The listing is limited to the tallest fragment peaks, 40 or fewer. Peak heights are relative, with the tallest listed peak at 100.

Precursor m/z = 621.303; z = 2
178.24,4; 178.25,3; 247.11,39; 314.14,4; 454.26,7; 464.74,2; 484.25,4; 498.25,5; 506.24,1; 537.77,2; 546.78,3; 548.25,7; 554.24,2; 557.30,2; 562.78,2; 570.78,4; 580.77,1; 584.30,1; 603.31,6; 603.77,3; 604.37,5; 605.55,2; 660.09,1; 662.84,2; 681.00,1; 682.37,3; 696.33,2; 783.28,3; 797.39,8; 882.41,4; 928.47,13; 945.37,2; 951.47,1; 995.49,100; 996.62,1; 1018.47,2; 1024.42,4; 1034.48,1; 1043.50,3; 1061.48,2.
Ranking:
1) TPDPERWLPM - 99%
Modified residues: none
Chemical formula: C56H84N14O16S
Monoisotopic mass: 1240.5910 Da
Species: Homo sapiens
Neutral mass: 1240.591 Da
Residues whose order the peaks leave open: P4-R6
Ion assignments:
| m/z | ion |
|---|---|
| 995.49 | b8 |
| 247.11 | y2 |
| 928.47 | y7 |
| 498.25 | b8 2+ |
| 314.14 | b3 |
| 882.41 | b7 |
| 570.78 | y9 2+ |
| 546.78 | b9 2+ |
| 1043.50 | y8 |
| 682.37 | int(PERWL) |
| 464.74 | y7 2+ |
| 537.77 | b9-H2O 2+ |
| 696.33 | b6 |

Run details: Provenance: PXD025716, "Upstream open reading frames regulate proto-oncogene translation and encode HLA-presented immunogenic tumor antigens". Sample species: Homo sapiens. Experimental condition: material: CD34-enriched hematopoietic progenitor cells from mobilized blood; clinical group: benign (no hematological malignancy); extract: HLA class I peptides (W6/32 immunoaffinity); method: nano-LC-MS/MS, Orbitrap Fusion Lumos, CID, positive. These are peptides measured without any protease digest. Dissociation method: CID.